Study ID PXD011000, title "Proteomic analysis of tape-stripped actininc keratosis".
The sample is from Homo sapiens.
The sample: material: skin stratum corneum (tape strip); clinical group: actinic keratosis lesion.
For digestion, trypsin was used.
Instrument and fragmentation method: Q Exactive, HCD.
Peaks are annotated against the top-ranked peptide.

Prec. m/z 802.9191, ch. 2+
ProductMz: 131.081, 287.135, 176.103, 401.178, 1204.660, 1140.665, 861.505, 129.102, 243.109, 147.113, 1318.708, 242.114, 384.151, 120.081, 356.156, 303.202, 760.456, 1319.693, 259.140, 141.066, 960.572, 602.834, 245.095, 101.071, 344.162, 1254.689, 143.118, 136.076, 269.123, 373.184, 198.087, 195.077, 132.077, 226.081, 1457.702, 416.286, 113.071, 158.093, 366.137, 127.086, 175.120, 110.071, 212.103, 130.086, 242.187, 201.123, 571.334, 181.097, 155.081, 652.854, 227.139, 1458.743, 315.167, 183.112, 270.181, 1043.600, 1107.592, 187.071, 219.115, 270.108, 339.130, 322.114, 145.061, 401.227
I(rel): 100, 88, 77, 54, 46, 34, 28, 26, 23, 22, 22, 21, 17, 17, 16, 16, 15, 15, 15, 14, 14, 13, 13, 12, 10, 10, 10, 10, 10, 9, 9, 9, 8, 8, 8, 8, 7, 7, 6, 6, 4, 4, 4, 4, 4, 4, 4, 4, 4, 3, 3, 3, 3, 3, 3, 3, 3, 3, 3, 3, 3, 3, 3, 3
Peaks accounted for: 101.071 (immonium Q), 129.102 (y1-H2O), 130.086 (y1-NH3), 131.081 (a1), 147.113 (y1), 183.112 (internal-VT-H2O), 201.123 (internal-VT), 212.103 (internal-NP), 243.109 (internal-QN), 245.095 (internal-PM[+15.9949]), 259.140 (a2), 269.123 (b2-H2O), 270.108 (b2-NH3), 270.181 (internal-VLG), 287.135 (b2), 303.202 (y3), 344.162 (internal-PM[+15.9949]V), 373.184 (a3), 384.151 (b3-NH3), 401.178 (b3), 416.286 (y4), 602.834 (y12 2+), 760.456 (y8), 861.505 (y9), 960.572 (y10), 1140.665 (y12-CH4SO), 1204.660 (y12), 1318.708 (y13)
First choice: [+57.0215]-TQNPM[+15.9949]VTGTSVLGVK - 0.70
Observed mass: 1603.824 Da